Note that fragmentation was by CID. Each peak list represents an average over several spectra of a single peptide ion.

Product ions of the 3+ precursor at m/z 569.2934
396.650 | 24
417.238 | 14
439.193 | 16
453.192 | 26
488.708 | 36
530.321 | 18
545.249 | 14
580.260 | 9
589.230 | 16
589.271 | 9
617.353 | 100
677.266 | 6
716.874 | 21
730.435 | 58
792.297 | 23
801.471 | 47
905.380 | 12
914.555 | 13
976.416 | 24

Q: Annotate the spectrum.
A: y5 at 617.353 | y6 at 730.435 | y7 at 801.471 | b8^2 at 488.708 | b7^2 at 453.192 | b8 at 976.416 | b6^2 at 396.650 | b6 at 792.297 | y12^2 at 716.874 | y4 at 530.321 | y3 at 417.238 | b9^2 at 545.249 | y8 at 914.555 | b7 at 905.380 | b5 at 677.266

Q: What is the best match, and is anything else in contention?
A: SWHEHDLALSLLER
Probability correct: 99%
Lower-ranked matches: none found

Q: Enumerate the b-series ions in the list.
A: b5, b6, b7, b8 and b9.